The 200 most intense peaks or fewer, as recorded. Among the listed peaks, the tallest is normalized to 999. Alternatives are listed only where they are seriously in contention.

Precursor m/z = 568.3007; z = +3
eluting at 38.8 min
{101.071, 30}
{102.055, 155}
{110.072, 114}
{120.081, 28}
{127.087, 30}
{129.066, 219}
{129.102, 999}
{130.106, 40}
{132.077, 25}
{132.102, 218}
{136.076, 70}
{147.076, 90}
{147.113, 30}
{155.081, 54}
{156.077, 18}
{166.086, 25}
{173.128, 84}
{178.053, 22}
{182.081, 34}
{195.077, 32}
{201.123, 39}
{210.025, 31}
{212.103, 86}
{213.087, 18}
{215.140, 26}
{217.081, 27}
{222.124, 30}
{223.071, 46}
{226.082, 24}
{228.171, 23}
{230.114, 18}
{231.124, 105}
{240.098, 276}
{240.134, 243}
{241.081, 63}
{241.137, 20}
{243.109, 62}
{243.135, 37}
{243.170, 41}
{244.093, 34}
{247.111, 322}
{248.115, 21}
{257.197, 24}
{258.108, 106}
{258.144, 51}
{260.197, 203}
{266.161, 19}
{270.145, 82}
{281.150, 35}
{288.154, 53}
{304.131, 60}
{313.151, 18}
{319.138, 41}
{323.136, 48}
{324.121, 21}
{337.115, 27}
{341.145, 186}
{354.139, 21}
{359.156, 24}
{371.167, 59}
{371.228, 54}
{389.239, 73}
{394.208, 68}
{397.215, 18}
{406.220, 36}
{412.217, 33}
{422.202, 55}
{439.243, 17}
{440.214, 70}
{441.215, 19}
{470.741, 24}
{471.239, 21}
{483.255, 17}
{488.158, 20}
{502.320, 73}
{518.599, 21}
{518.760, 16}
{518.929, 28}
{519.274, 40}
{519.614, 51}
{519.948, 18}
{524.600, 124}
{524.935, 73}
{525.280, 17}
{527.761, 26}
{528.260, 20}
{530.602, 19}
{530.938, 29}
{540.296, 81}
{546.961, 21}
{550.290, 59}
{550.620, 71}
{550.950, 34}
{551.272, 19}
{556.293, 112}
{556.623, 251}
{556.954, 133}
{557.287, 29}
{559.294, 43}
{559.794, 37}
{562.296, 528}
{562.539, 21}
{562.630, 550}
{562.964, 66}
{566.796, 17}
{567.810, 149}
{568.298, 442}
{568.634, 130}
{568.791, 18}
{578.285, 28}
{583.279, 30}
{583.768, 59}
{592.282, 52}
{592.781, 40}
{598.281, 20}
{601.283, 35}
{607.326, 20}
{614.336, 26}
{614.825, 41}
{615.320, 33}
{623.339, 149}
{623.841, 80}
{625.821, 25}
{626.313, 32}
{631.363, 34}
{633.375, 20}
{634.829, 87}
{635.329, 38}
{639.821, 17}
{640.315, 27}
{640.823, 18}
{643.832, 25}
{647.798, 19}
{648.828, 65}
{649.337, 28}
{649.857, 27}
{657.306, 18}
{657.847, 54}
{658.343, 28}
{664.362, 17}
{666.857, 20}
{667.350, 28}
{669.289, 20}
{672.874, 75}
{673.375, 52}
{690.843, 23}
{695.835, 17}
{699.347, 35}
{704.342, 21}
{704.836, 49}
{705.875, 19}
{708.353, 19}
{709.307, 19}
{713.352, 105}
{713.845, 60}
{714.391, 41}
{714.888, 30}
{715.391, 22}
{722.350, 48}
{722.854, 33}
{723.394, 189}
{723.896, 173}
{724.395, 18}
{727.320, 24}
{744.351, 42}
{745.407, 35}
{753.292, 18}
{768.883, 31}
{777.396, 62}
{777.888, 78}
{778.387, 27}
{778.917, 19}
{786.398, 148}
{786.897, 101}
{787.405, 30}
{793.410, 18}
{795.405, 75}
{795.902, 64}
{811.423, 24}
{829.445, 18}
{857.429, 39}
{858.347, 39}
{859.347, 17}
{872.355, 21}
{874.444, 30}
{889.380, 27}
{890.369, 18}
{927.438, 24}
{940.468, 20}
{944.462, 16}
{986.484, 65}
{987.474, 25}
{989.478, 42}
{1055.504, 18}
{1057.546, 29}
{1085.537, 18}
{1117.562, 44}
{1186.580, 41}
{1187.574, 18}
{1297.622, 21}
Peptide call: EQTVKKDENEIEKL (99%)
Modified residues: none
Precursor mass error: +1.0 ppm
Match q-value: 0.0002
Taxon: Homo sapiens
Neutral mass: 1701.880 Da
Order not shown by the fragments: E1-Q2
Explained peaks: 101.071 (Imm-Q), 102.055 (a1), 132.102 (y1), 173.128 (internal TV-CO), 201.123 (internal TV), 215.140 (internal EI-CO), 226.082 (internal EN-H2O), 228.171 (internal VK), 230.114 (a2), 240.098 (b2-H2O), 240.134 (internal EK-H2O), 241.081 (b2-NH3), 241.137 (internal EK-H2O M+1), 243.135 (internal EI), 243.170 (y2-NH3), 244.093 (internal EN), 257.197 (internal KK), 258.108 (b2), 258.144 (internal EK), 260.197 (y2), 341.145 (b3-H2O), 359.156 (b3), 371.228 (y3-H2O), 389.239 (y3), 406.220 (b7-H2O++), 440.214 (b4-H2O), 441.215 (b4-H2O M+1), 470.741 (b8-H2O++), 471.239 (b8-H2O++ M+1), 488.158 (internal DENE), 502.320 (y4), 527.761 (b9-H2O++), 528.260 (b9-H2O++ M+1), 550.290 (y9-H2O++), 559.294 (y9++), 559.794 (y9++ M+1), 562.296 (p-H2O+++), 562.630 (p-H2O+++ M+1), 562.964 (p-H2O+++ M+2), 568.298 (p+++), 568.634 (p+++ M+1), 592.282 (b10-H2O++), 592.781 (b10-H2O++ M+1), 601.283 (b10++), 614.336 (y5-NH3), 614.825 (y10-NH3++), 623.339 (y10++), 623.841 (y10++ M+1), 631.363 (y5), 648.828 (b11-H2O++), 664.362 (y11-NH3++), 672.874 (y11++), 673.375 (y11++ M+1), 713.352 (b12-H2O++), 714.391 (y12-H2O++), 714.888 (y12-H2O++ M+1), 715.391 (y12-H2O++ M+2), 722.350 (b12++), 722.854 (b12++ M+1), 723.394 (y12++), 723.896 (y12++ M+1), 724.395 (y12++ M+2), 745.407 (y6), 777.396 (b13-H2O++), 777.888 (b13-NH3++), 778.387 (b13-NH3++ M+1), 778.917 (y13-NH3++), 786.398 (b13++), 786.897 (b13++ M+1), 787.405 (b13++ M+2), 811.423 (b7-H2O), 829.445 (b7), 857.429 (y7-NH3), 874.444 (y7), 940.468 (b8-H2O), 989.478 (y8), 1055.504 (b9-NH3), 1117.562 (y9), 1297.622 (b11-NH3)

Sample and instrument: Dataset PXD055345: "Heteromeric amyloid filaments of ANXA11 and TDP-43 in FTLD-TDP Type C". The sample was sourced from Homo sapiens. Protein cleavage by chymotrypsin. Instrument = Q Exactive Plus; fragmentation = HCD.